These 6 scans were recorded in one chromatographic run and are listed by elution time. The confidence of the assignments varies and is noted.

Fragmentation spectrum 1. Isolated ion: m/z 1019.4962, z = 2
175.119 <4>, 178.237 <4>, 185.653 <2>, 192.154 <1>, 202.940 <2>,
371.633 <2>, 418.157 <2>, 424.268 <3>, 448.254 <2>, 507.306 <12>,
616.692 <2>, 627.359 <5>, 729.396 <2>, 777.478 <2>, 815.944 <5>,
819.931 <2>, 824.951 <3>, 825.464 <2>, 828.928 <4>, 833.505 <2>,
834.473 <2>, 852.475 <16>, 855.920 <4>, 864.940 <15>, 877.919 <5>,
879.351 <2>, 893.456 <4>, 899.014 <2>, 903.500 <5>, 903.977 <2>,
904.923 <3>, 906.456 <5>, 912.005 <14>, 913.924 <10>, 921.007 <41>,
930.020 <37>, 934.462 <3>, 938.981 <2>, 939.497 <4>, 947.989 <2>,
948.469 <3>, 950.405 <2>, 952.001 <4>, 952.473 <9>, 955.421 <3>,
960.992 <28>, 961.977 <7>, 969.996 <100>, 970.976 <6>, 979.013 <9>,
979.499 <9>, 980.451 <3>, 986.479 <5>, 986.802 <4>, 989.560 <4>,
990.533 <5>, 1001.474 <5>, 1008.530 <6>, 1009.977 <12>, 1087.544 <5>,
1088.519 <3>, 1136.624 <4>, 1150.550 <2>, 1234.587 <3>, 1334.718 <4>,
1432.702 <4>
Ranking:
1. LPGRT(ph)PTKSS(ph)PQPAAAAAR selected as M+1, toss-up
2. LPGRT(ph)PTKS(ph)SPQPAAAAAR selected as M+1, long shot
Positional isomers that this scan does not fully resolve.
Fragment ions, taking the likeliest candidate:
* 175.119 = y1+
* 424.268 = b4+
* 507.306 = b5-H3PO4+
* 627.359 = y7+
* 833.505 = b8-H3PO4+
* 852.475 = y9+
* 864.940 = y17-H3PO4++
* 904.923 = y17-H2O++
* 913.924 = y17++
* 969.996 = parent-H3PO4++
* 1001.474 = b9-NH3+
* 1008.530 = y11-H3PO4+
* 1009.977 = parent-H2O++
* 1087.544 = b10-H3PO4+
* 1136.624 = y12-H3PO4+
* 1234.587 = y12+
* 1334.718 = y14-H3PO4+
* 1432.702 = y14+

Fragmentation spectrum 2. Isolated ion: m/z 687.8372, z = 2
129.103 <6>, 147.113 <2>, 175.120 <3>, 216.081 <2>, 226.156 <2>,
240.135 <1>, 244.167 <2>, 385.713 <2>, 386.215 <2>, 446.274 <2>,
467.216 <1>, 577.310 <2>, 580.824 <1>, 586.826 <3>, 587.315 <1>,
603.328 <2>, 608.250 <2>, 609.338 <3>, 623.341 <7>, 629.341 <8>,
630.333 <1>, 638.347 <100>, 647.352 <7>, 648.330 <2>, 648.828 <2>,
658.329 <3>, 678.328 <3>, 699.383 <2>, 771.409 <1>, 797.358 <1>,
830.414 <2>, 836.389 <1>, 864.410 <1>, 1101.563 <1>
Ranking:
1. VSYARPSS(ph)ASIR selected as M+1, long shot
2. VSYARPS(ph)SASIR selected as M+1, long shot
Positional isomers that this scan does not fully resolve.
Fragment ions, taking the likeliest candidate:
* 175.120 = y1+
* 446.274 = y4+
* 577.310 = b5+
* 638.347 = parent-H3PO4++
* 678.328 = parent-H2O++
* 699.383 = y7-H3PO4+
* 797.358 = y7+
* 830.414 = b8-H3PO4+
* 1101.563 = b11-H3PO4+

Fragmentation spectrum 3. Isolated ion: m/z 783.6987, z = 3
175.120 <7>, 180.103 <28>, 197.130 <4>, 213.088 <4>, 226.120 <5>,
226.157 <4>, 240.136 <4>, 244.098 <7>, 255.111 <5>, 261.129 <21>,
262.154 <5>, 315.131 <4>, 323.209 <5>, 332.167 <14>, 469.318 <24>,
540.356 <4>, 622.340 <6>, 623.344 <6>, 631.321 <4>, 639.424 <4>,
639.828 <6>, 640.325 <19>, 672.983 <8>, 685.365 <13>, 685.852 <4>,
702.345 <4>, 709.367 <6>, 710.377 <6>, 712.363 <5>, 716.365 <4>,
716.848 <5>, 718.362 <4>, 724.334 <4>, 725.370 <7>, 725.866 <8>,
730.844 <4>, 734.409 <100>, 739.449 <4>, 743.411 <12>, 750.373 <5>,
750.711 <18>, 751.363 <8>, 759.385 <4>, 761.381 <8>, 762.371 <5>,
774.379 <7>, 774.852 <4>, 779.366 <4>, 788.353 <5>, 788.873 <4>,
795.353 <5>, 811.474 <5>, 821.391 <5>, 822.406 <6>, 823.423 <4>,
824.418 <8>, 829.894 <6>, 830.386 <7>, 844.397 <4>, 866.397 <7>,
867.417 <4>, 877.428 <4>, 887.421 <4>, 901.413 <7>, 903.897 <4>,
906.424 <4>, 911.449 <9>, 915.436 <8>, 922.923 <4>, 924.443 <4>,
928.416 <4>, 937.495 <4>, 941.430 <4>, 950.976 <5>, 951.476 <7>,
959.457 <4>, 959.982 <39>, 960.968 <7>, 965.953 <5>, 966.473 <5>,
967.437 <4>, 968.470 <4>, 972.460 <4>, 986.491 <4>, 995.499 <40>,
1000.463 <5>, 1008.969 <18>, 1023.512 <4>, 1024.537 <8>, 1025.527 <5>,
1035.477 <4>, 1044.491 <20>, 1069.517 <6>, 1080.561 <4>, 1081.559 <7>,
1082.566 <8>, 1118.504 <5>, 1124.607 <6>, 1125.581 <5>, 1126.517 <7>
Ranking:
1. IM(ox)APPERDMS(ph)PSEGDVAPPKK selected as M+1, very likely
Fragment ions:
* 197.130 = b2-CH4SO+
* 261.129 = b2+
* 323.209 = internal PPK
* 332.167 = b3+
* 469.318 = y4+
* 540.356 = y5+
* 639.424 = y6+
* 672.983 = y18+++
* 750.711 = parent-H3PO4+++
* 811.474 = y8+
* 911.449 = y17-H3PO4++
* 959.982 = y18-H3PO4++
* 995.499 = y19-H3PO4++
* 1000.463 = y18-NH3++
* 1008.969 = y18++
* 1035.477 = y19-H2O++
* 1044.491 = y19++
* 1124.607 = y11+
* 1126.517 = b10-H3PO4+

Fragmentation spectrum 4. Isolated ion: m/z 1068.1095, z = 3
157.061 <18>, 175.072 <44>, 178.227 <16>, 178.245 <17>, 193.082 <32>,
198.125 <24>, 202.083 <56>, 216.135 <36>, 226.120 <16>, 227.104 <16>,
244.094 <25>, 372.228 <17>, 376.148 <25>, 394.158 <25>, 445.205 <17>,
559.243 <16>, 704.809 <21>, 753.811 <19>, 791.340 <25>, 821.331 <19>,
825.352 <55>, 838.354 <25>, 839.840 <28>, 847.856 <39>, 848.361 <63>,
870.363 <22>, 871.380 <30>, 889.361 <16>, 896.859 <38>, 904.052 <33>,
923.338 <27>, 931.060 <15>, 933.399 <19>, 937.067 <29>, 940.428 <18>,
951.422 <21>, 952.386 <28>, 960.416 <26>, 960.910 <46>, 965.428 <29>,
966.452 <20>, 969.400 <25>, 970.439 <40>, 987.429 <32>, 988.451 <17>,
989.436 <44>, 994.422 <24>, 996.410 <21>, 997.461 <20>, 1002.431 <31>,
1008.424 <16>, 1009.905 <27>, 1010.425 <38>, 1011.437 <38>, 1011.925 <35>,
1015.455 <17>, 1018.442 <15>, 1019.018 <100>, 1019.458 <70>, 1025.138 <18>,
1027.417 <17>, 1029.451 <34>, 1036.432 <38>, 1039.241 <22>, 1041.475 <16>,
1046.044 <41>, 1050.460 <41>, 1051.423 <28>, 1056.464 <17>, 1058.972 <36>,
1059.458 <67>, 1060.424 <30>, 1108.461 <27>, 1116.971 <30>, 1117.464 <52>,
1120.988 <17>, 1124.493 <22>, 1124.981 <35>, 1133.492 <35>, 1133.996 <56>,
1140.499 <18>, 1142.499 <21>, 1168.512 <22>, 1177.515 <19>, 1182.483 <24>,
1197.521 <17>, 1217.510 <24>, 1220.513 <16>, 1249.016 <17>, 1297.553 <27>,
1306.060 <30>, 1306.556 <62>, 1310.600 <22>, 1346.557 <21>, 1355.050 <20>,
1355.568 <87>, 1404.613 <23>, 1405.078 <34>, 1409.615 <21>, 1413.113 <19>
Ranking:
1. SKS(ph)DNSSHPQKDDGDNPETIMSSGNVNSSS selected as M+1, long shot
2. SKSDNS(ph)SHPQKDDGDNPETIMSSGNVNSSS selected as M+1, long shot
3. SKSDNSS(ph)HPQKDDGDNPETIMSSGNVNSSS selected as M+1, long shot
Positional isomers that this scan does not fully resolve.
Fragment ions, taking the likeliest candidate:
* 175.072 = y2-H2O+
* 193.082 = y2+
* 198.125 = b2-H2O+
* 216.135 = b2+
* 376.148 = y4-H2O+
* 394.158 = y4+
* 704.809 = b13-H3PO4++
* 753.811 = b13++
* 821.331 = y9-NH3+
* 825.352 = b8-H3PO4+
* 838.354 = y9+
* 839.840 = b15++
* 847.856 = b16-H3PO4++
* 848.361 = b16-H3PO4++ M+1
* 896.859 = b16++
* 923.338 = b8+
* 952.386 = y10-NH3+
* 960.910 = b18-H3PO4++
* 969.400 = y10+
* 1009.905 = b18++
* 1011.437 = b19-H3PO4++
* 1018.442 = y20-H2O++
* 1027.417 = y20++
* 1050.460 = b10-H3PO4+
* 1051.423 = b19-H2O++
* 1060.424 = b19++
* 1108.461 = b20-NH3++
* 1116.971 = b20++
* 1117.464 = b20++ M+1
* 1133.492 = b21-H3PO4++
* 1133.996 = b21-H3PO4++ M+1
* 1182.483 = b21++
* 1220.513 = b23-H3PO4++
* 1249.016 = b24-H3PO4++
* 1306.060 = b25-H3PO4++
* 1306.556 = b25-H3PO4++ M+1
* 1346.557 = b25-NH3++
* 1355.050 = b25++
* 1355.568 = b26-H3PO4++
* 1409.615 = y14+

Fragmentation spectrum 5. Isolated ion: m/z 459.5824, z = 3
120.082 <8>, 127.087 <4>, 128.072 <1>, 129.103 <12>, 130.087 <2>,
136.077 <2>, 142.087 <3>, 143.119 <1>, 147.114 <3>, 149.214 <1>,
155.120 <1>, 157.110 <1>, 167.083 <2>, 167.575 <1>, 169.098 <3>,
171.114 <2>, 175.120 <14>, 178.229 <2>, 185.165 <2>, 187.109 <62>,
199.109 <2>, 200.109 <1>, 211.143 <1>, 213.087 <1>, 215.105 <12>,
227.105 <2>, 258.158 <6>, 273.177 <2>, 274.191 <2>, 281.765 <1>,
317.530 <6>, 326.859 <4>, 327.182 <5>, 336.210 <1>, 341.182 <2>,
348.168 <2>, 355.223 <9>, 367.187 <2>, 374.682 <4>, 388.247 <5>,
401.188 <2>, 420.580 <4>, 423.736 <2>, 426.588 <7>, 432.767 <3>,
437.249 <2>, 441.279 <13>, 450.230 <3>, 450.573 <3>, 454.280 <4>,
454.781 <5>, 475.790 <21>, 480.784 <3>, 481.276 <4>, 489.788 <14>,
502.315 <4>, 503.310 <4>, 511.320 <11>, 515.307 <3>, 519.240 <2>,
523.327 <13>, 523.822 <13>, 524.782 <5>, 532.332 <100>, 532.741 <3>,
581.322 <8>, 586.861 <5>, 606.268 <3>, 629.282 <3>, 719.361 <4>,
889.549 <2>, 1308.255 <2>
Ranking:
1. DVLS(ph)PLRPSRR selected as M+1, near certain
Fragment ions:
* 157.110 = y1-H2O+
* 175.120 = y1+
* 187.109 = a2+
* 215.105 = b2+
* 258.158 = y4++
* 336.210 = y5++
* 426.588 = parent-H3PO4+++
* 432.767 = y7-NH3++
* 441.279 = y7++
* 454.280 = internal LRPS
* 475.790 = y8-H3PO4++
* 515.307 = y4+
* 524.782 = y8++
* 532.332 = y9-H3PO4++
* 581.322 = y9++

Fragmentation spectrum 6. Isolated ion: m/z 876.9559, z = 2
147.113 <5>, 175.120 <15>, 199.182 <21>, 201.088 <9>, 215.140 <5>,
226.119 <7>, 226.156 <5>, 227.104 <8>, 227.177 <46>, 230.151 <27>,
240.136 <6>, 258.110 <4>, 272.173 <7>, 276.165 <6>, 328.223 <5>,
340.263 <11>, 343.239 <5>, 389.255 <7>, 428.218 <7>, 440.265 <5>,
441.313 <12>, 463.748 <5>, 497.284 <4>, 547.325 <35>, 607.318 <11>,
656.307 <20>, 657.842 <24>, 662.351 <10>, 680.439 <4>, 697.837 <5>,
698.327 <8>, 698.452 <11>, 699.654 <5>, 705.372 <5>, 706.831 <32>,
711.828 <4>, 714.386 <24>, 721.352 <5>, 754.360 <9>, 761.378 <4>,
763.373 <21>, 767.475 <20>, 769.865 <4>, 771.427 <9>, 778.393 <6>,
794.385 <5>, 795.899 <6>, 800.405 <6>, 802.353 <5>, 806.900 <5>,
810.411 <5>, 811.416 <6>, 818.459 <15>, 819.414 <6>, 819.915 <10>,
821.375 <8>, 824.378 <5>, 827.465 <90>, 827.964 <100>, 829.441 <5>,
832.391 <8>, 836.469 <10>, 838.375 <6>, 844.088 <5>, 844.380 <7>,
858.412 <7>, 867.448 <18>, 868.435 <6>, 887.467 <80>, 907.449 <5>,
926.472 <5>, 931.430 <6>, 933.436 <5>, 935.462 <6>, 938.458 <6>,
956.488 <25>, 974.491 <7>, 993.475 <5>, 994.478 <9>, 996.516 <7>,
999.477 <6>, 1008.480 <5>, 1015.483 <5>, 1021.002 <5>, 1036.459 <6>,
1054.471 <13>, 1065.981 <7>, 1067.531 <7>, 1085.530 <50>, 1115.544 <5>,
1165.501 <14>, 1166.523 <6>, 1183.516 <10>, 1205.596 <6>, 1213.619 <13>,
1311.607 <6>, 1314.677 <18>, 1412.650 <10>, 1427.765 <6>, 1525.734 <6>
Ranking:
1. ILITKES(ph)PQDSAITR selected as M+1, near certain
Fragment ions:
* 175.120 = y1+
* 199.182 = a2+
* 215.140 = internal IT
* 226.119 = internal PQ
* 227.177 = b2+
* 230.151 = internal TK
* 276.165 = y2+
* 340.263 = b3+
* 343.239 = internal ITK
* 389.255 = y3+
* 441.313 = b4+
* 547.325 = y5+
* 607.318 = y11-H3PO4++
* 656.307 = y11++
* 657.842 = y12-H3PO4++
* 662.351 = y6+
* 680.439 = b6-H2O+
* 697.837 = y12-H2O++
* 698.327 = y12-NH3++
* 698.452 = b6+
* 706.831 = y12++
* 714.386 = y13-H3PO4++
* 754.360 = y13-H2O++
* 763.373 = y13++
* 767.475 = b7-H3PO4+
* 811.416 = y14-NH3++
* 819.915 = y14++
* 827.465 = parent-H3PO4++
* 827.964 = parent-H3PO4++ M+1
* 867.448 = parent-H2O++
* 887.467 = y8+
* 956.488 = y9-H3PO4+
* 1036.459 = y9-H2O+
* 1054.471 = y9+
* 1085.530 = y10-H3PO4+
* 1165.501 = y10-H2O+
* 1183.516 = y10+
* 1205.596 = b10+
* 1213.619 = y11-H3PO4+
* 1311.607 = y11+
* 1314.677 = y12-H3PO4+
* 1412.650 = y12+
* 1427.765 = y13-H3PO4+
* 1525.734 = y13+

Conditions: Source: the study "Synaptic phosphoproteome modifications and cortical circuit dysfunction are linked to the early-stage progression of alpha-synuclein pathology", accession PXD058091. Source species: Mus musculus. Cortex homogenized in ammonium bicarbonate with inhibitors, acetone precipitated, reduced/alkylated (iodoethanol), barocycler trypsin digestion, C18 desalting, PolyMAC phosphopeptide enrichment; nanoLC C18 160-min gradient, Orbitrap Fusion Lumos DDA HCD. The sample: strain: C57; material: sensorimotor cortex homogenate; treatment: alpha-synuclein preformed fibrils; time: 3 months post-injection; extract: phosphopeptide enrichment (PolyMAC). Digestion of the proteins employed trypsin. Fragmentation: HCD; instrument: Orbitrap Fusion Lumos.